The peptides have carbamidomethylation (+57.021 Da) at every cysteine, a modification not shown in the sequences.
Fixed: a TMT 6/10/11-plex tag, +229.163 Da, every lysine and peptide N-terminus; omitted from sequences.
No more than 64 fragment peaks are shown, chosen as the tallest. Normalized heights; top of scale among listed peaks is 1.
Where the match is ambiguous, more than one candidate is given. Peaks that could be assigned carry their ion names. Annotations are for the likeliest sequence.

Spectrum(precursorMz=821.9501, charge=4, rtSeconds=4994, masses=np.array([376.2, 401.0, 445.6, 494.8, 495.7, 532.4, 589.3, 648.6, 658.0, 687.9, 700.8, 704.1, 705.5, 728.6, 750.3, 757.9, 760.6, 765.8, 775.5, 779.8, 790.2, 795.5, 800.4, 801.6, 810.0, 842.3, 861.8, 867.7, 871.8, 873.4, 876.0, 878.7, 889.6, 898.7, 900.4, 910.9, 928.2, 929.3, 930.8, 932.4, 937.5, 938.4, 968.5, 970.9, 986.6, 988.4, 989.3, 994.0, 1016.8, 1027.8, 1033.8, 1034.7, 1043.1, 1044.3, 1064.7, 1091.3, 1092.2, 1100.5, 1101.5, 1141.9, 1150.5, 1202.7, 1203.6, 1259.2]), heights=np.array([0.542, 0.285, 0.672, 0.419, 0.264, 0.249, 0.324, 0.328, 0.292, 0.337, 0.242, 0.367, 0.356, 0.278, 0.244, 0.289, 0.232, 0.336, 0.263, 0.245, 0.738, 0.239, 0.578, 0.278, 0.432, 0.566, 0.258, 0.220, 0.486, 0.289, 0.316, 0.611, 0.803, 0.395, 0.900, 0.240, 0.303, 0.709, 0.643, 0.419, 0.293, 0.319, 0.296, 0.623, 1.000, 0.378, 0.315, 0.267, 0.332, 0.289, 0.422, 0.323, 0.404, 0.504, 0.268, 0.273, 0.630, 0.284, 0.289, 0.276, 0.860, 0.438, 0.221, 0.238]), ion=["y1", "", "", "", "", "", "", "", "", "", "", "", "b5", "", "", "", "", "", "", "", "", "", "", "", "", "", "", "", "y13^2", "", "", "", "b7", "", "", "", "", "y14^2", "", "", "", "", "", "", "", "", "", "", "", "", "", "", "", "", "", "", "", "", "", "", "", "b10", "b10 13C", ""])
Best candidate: TISSSLAVVDLIDAIQPGCINYDLVK with a sodium ion in place of a proton (+21.982 Da) (unlocalised)
Certainty: weak, 40%
Measured neutral mass: 3283.771 Da

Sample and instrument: Sample source (organism): Homo sapiens. Conditions of this sample: material: cell line lysate. The protease here was trypsin. Mass spectrometer: Orbitrap Fusion. Fragmentation method: CID. MS2 resolution: low (0.5 m/z tolerance).